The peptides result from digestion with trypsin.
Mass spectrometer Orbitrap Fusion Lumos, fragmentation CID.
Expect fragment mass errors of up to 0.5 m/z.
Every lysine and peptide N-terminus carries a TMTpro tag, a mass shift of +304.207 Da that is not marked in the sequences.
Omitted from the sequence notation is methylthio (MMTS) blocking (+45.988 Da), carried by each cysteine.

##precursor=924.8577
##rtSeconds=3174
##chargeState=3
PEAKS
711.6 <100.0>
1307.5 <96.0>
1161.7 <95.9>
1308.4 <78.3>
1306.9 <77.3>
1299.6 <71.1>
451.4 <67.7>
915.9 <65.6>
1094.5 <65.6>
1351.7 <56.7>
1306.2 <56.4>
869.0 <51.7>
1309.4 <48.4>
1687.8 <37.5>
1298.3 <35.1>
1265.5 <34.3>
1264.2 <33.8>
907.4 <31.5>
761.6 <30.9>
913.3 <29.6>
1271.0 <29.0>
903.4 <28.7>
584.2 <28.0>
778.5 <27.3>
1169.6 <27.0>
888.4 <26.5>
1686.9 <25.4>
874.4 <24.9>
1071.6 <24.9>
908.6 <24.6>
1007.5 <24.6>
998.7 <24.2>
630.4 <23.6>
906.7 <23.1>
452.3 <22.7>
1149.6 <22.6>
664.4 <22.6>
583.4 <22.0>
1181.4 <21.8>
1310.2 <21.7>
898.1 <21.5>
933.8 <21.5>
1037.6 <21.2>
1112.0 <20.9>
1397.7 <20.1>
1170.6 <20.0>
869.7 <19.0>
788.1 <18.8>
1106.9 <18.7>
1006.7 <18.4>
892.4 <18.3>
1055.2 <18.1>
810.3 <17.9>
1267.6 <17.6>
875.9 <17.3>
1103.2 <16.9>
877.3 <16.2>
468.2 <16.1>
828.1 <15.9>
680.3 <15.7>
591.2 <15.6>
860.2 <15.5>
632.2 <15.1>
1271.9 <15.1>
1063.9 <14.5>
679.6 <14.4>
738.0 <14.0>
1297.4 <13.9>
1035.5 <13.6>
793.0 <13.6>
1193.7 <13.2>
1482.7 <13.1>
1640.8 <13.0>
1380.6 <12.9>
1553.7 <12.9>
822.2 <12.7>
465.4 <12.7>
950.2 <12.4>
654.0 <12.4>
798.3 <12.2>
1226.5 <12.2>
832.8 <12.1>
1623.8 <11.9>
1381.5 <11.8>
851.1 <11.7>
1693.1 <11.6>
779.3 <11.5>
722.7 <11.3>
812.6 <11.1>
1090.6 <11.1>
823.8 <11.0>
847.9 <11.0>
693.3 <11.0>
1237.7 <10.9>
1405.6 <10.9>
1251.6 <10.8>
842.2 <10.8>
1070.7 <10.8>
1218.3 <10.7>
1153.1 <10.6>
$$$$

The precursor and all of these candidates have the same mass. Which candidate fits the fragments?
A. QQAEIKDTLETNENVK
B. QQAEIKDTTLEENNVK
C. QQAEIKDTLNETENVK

Answer: B

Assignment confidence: high
Interpreted peaks: 451.4 y1+, 452.3 y1+ M+1, 654.0 b6++, 664.4 y3+, 711.6 b7++, 778.5 y4+, 812.6 b9++, 860.2 b10-H2O++, 869.0 b10++, 874.4 b5+, 907.4 y5+, 933.8 b11++, 950.2 y11++, 1006.7 y12++, 1055.2 b13++, 1106.9 y14++, 1112.0 b14++, 1149.6 y7+, 1161.7 b15++, 1306.9 b6+, 1351.7 y9+